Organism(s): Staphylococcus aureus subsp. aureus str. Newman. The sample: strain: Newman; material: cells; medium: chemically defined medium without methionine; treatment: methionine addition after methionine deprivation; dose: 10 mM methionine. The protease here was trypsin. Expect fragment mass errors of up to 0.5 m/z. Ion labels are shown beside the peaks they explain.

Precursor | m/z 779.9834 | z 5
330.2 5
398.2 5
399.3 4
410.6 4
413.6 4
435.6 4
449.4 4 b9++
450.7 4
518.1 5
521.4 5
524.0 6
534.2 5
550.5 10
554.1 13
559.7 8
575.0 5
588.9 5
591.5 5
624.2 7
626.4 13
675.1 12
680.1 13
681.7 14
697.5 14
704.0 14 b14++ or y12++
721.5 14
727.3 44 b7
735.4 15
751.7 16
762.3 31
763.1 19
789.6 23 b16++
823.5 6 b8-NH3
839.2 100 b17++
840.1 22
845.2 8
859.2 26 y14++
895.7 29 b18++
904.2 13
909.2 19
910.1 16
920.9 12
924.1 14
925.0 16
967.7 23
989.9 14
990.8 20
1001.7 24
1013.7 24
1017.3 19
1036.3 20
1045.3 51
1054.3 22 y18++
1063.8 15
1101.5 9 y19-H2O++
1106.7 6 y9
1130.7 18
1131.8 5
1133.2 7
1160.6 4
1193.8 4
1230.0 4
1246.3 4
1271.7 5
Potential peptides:
* AKNVADQIGATTHVGNVLSSDTFYNADPTFNDAWKK (prob. 90%)
Molecular formula: C172H259N47O57 | Precursor mass error: -0.2 ppm | Cleavages seen: 7 of 35 | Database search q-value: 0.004 | Protein match: Purine nucleoside phosphorylase DeoD-type (deoD, A0A0H3K9T7)